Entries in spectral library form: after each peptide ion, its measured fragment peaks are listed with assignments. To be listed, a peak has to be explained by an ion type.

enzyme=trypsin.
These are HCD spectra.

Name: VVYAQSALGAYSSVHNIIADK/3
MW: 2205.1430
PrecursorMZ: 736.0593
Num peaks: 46
101.071 19 Q immonium
110.071 19 H immonium
129.102 10 y1-H2O
130.086 9 y1-NH3
136.076 100 Y immonium
147.113 17 y1
171.149 99 a2
198.088 5 internal QS-H2O
199.144 55 b2
200.103 10 internal AQ
207.113 20 internal YA-CO
216.098 12 internal QS
235.108 14 internal YA
235.144 7 internal VY-CO
242.150 7 internal ALG
262.140 15 y2
263.139 6 internal VY
269.124 10 internal AQS-H2O
287.135 15 internal AQS
333.177 21 y3
362.208 18 b3
363.167 16 internal YAQ
400.220 6 internal QSAL
433.246 5 b4
446.262 15 y4
542.294 5 y10^2+
559.345 6 y5
623.825 9 y11^2+
659.346 6 y12^2+
673.390 13 y6
687.855 18 y13^2+
744.401 13 y14^2+
779.915 4 y15^2+
810.448 26 y7
823.434 7 y16^2+
878.452 5 y17-H2O^2+
878.952 7 y17-NH3^2+
909.516 8 y8
996.548 9 y9
1083.582 26 y10
1246.642 27 y11
1317.682 8 y12
1374.702 38 y13
1487.788 12 y14
1558.829 4 y15
1645.846 4 y16
Reliability: 99%